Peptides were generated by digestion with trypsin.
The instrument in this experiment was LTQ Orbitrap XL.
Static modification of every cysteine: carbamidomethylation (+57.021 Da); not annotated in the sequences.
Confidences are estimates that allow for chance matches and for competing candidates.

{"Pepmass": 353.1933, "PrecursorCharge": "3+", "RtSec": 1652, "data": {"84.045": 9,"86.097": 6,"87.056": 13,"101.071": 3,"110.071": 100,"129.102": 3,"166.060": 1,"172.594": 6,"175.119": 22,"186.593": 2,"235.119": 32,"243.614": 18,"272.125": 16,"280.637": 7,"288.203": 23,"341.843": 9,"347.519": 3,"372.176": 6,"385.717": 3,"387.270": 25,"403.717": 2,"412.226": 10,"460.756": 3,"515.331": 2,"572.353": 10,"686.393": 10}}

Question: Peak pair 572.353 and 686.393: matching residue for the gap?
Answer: The two peaks differ by 114.040; this matches asparagine (N), residue mass 114.043.

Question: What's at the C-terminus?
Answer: The residue is arginine (R).

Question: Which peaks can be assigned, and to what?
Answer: 84.05 imm(Q-NH3) | 86.10 imm(L/I) | 87.06 imm(N) | 101.07 imm(Q) | 110.07 imm(H) | 175.12 y1 | 186.59 b3 2+ | 235.12 b2 | 243.61 b4 2+ | 272.13 b5 2+ | 288.20 y2 | 347.52 precursor-NH3 3+ | 372.18 b3 | 387.27 y3 | 403.72 y7-NH3 2+ | 412.23 y7 2+ | 460.76 y8 2+ | 515.33 y4 | 572.35 y5 | 686.39 y6

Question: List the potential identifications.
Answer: HPHNGQVLR
Confidence in the match: 99%

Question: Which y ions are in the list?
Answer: y1, y2, y3, y4, y5, y6, y7 and y8.